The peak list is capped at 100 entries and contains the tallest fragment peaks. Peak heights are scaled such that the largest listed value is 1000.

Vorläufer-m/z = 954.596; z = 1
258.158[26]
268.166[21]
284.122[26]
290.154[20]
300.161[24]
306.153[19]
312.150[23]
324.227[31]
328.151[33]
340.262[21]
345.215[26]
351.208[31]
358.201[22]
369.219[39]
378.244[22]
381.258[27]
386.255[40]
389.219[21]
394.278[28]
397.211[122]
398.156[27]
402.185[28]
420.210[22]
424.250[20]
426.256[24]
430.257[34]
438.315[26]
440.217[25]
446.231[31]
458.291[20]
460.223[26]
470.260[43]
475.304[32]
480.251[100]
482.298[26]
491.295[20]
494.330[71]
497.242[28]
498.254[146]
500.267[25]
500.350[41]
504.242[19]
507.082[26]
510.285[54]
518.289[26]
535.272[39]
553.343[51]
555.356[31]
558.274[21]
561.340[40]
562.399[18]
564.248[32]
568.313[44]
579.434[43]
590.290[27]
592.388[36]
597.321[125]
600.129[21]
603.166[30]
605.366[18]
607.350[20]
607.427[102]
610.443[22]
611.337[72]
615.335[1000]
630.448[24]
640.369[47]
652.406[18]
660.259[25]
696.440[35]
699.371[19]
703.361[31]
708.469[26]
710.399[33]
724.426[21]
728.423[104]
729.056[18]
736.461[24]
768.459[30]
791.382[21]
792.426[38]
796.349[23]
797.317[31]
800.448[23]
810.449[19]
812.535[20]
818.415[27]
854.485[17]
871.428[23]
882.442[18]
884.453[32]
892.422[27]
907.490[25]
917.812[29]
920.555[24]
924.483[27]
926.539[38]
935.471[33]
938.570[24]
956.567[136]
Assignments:
- y(5), 518.29
- y(6), 615.34
- y(7), 728.42
- b(3), 340.26
- b(5), 494.33
- b(6), 607.43
- b(7), 736.46
- y(5)-H2O, 500.27
- y(6)-H2O, 597.32
- y(7)-H2O, 710.40
- a(6), 579.43
- a(7), 708.47
- int LPG, 268.17
- int GLE, 300.16
- int LLP, 324.23
- int LLPG, 381.26
- int PGLE, 397.21
- int PGLET, 498.25
Peptide candidates: {"LLLPGLETV": "99%"}
Mods: none | Matched intensity: 44% | Bonds covered: 6 of 8 | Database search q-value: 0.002 | Protein: Telomere-associated protein RIF1 (RIF1, Q5UIP0) | Residues the ladder does not order: T8-V9

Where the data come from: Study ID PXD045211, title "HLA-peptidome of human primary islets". Taxonomy: Homo sapiens. Islets lysed by bead beating in IGEPAL buffer; HLA-I complexes immunoprecipitated with W6/32 beads, peptides acid-eluted, 5 kDa filtered, C18 cleaned; nanoElute Aurora C18 60 min gradient on timsTOF SCP, DDA-PASEF. Experimental condition: material: pancreatic islets; clinical group: non-diabetic donor; treatment: none (untreated); extract: HLA class I-bound peptides (W6/32 immunoprecipitation). Take into account that no protease digestion was applied to these peptides. The mass spectrometer used for acquisition was timsTOF SCP.